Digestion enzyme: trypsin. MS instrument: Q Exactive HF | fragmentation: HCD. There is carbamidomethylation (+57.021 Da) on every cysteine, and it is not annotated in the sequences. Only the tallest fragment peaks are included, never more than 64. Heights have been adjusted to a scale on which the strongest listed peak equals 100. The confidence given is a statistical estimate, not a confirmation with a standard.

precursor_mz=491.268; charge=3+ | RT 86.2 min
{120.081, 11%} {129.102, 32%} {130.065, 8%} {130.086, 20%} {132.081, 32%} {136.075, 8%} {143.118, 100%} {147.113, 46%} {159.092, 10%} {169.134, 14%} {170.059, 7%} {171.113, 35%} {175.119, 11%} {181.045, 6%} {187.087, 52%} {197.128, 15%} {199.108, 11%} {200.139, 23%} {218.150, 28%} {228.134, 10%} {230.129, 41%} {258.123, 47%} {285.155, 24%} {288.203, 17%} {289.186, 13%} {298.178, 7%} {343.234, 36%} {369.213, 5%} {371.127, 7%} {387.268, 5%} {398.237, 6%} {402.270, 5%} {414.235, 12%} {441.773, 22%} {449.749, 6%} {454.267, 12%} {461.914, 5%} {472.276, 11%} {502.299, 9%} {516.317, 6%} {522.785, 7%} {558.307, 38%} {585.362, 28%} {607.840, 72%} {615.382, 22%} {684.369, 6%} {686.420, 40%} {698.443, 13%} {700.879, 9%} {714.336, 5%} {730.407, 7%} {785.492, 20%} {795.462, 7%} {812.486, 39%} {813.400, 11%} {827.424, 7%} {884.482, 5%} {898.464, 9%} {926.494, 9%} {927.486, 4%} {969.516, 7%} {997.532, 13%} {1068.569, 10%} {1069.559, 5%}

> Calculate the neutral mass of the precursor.
It comes to 1470.782 Da, via (m/z − 1.00728) × 3.

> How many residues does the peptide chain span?
Length: 13 residues.

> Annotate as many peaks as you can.
y1 +K (147.113); y2 +A (218.150); y3 +A (289.186); y4 +I (402.270); y9 2+ (522.785); y10 2+ +A (558.307); y11 2+ +V (607.840); y12 2+ +W (700.879); b2 +AW (258.123); y1-H2O (129.102); y1-NH3 (130.086); y2-H2O (200.139); a2 (230.129); imm(W) (159.092)

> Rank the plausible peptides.
1. AWVAIREDEIAAK [99%]

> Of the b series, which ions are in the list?
b2.